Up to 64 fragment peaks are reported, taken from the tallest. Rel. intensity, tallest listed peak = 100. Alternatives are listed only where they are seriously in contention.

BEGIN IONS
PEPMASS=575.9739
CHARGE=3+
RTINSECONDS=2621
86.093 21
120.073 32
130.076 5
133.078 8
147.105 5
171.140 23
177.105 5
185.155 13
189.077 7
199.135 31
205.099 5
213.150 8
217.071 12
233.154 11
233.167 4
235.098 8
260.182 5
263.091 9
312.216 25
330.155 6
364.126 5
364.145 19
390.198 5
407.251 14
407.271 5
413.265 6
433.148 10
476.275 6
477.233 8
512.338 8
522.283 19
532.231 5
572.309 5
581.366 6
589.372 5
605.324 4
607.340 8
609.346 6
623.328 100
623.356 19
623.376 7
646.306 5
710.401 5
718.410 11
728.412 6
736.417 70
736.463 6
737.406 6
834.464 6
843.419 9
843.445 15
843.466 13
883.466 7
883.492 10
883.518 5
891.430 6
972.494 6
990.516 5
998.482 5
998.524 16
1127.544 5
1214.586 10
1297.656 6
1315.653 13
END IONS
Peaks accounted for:
y5: 623.328
y6: 736.417
y4: 522.283
int. TDF: 364.145
y8: 998.524
b8: 843.445
y11: 1315.653
y6-H2O: 718.410
y10: 1214.586
y7: 883.492
int. DFLT: 477.233
b5: 512.338
y11-H2O: 1297.656
b9-H2O: 972.494
b7: 728.412
b6-H2O: 581.366
y9: 1127.544
y3: 407.271
b9: 990.516
b7-H2O: 710.401
y5-H2O: 605.324
Leading candidate: VVLVTSEDFLTDFLK
Assignment confidence: 99%
Not ruled out: none
Modified residues: none | Calculated mass: 1724.9237 Da | Error: -13.8 ppm | Bond coverage: 9 of 14 | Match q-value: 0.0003 | Protein: Chromosomal replication initiator protein DnaA (dnaA, O26057) | Position in protein: 174-188 | Organism: Helicobacter pylori | Precursor neutral mass: 1724.900 Da

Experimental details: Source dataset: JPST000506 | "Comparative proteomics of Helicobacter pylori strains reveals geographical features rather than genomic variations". The sample: organism: Helicobacter pylori. Protein cleavage by trypsin.